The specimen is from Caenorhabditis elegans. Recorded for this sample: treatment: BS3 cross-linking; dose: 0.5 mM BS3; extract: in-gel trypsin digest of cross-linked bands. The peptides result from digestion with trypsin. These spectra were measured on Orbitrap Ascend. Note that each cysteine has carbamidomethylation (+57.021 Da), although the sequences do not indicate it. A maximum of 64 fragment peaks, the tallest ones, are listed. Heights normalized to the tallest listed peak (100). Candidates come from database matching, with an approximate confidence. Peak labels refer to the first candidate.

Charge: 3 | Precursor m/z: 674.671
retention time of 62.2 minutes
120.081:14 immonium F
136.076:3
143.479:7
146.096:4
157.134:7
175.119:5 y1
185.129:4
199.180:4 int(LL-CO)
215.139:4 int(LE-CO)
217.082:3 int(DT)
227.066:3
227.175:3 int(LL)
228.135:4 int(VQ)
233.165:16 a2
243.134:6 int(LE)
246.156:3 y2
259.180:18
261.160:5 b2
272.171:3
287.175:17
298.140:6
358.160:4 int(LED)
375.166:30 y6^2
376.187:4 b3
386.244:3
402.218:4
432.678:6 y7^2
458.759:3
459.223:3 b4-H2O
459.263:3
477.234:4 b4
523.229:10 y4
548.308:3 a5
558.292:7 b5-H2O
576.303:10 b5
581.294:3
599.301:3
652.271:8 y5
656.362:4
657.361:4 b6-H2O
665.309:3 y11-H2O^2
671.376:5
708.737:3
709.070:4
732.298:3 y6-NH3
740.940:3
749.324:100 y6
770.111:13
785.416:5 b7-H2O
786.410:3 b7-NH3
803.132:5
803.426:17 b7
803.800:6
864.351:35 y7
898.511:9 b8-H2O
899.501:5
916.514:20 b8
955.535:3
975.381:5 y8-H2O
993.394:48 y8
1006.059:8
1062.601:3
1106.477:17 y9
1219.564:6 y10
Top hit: FLDTVVQLLEDPENM(diox)AR
Confidence: highly likely
Alternative assignments: none
PTMs: dioxidation on M15
Formula: C87H140N22O31S
Intensity explained: 74%
Cleavages seen: 13 of 16
Residues whose order the peaks leave open: F1-L2, V6-Q7, N14-M15